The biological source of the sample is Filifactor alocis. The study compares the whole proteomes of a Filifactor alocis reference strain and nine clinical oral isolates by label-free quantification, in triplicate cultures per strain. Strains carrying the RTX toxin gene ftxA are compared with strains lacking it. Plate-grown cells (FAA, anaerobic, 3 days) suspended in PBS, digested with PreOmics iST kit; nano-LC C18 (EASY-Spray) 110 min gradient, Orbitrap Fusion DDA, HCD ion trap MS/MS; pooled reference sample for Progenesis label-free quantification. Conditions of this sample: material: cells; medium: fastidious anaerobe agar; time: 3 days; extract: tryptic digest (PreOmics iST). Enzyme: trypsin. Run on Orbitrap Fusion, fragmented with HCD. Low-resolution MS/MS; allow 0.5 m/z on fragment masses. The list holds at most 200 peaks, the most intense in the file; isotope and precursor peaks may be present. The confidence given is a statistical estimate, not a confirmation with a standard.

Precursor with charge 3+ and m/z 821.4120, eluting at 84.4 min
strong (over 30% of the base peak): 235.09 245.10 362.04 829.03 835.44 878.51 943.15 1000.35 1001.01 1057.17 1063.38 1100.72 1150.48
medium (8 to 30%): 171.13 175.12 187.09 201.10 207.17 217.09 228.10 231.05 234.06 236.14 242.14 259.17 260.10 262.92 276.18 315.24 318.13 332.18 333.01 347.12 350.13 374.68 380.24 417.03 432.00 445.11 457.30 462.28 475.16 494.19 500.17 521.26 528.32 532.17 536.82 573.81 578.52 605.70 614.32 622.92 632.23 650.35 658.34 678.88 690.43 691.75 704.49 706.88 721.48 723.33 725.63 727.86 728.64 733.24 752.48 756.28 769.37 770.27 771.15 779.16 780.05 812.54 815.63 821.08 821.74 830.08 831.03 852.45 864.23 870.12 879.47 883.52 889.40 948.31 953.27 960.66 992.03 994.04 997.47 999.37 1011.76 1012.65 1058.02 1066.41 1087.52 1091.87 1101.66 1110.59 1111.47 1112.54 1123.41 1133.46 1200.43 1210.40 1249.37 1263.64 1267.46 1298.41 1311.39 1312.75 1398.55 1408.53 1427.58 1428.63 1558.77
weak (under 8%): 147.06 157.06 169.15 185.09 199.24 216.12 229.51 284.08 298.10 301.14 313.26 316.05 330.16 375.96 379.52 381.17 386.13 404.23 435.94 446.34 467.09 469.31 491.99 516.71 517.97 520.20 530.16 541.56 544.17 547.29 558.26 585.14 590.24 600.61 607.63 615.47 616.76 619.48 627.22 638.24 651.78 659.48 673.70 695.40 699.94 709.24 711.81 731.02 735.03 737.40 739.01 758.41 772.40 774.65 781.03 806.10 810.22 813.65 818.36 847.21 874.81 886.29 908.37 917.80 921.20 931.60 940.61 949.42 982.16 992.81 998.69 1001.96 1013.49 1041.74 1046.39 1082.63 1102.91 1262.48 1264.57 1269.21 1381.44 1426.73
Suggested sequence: DFSLDEVVELDNHRIEYLQK 95%
Modifications: none
Mass error: +0.7 ppm
Intensity explained: 21%
Bonds covered: 11 of 19
Protein's organism: Filifactor alocis
Observed mass: 2461.214 Da
Labelled peaks: 147.06 y1, 235.09 a2, 245.10 b2-H2O, 350.13 b3, 658.34 y10^2, 815.63 precursor-H2O^3, 829.03 y13^2, 835.44 b14^2, 878.51 y14^2, 931.60 y7-H2O, 943.15 y15^2, 1000.35 y16^2, 1057.17 y17^2, 1100.72 y18^2, 1262.48 b11, 1428.63 y11